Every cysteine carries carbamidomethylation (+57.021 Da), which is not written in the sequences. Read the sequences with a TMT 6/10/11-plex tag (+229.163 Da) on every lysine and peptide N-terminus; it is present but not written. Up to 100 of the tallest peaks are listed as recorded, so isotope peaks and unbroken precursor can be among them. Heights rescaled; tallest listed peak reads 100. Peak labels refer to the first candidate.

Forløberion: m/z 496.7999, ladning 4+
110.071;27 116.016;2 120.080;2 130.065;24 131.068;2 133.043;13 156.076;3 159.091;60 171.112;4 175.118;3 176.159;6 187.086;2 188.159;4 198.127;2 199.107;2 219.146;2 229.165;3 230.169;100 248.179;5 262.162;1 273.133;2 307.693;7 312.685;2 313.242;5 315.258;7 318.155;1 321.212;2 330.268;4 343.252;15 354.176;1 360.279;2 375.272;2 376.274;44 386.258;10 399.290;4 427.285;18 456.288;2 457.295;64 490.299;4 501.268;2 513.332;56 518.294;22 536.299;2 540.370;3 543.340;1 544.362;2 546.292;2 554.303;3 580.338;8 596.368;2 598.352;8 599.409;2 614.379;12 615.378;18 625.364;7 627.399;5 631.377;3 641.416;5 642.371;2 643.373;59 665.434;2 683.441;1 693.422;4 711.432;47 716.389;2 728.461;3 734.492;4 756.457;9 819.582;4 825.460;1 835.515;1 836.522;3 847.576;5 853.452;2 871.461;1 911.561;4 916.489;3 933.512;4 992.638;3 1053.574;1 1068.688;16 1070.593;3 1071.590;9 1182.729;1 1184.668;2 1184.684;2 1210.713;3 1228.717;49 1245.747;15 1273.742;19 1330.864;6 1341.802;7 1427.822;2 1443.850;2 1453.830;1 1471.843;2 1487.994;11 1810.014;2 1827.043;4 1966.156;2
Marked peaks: 376.274: y(1) +K; 513.332: y(2) +H; 614.379: y(3) +T; 307.693: y(3)++; 711.432: y(4) +P; 1068.688: y(5) +K; 1228.717: y(6) +C; 1341.802: y(7) +I; 343.252: b(1) +I; 457.295: b(2) +N; 643.373: b(3) +W; 756.457: b(4) +I; 916.489: b(5) +C; 1273.742: b(6) +K; 1471.843: b(8) +PT; 596.368: y(3)-H2O; 693.422: y(4)-H2O; 1210.713: y(6)-H2O; 625.364: b(3)-H2O; 1453.830: b(8)-H2O; 315.258: a(1); 615.378: a(3); 728.461: a(4); 1245.747: a(6); 1443.850: a(8); 171.112: int(PT-CO); 199.107: int(PT); 490.299: int(CK-CO); 518.294: int(CK); 631.377: int(ICK); 716.389: int(CKPT); 110.071: H immonium; 133.043: C(cam) immonium; 159.091: W immonium; 230.169: whole tag
Hits:
1) INWICKPTHK 99%
PTMs: only the fixed ones; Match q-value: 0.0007; From protein: Ribosomal protein L15 (NEMVEDRAFT_v1g194235, A7SWD4); Position in protein: 148-157; Taxon: Nematostella vectensis; Neutral mass: 1983.170 Da; Stretches of unproven order: none

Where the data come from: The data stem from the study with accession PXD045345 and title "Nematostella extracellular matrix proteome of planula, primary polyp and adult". The analysed material came from Nematostella vectensis. Experimental condition: material: decellularized mesoglea (extracellular matrix). Protein cleavage by trypsin. The experiment used Q Exactive as its mass spectrometer.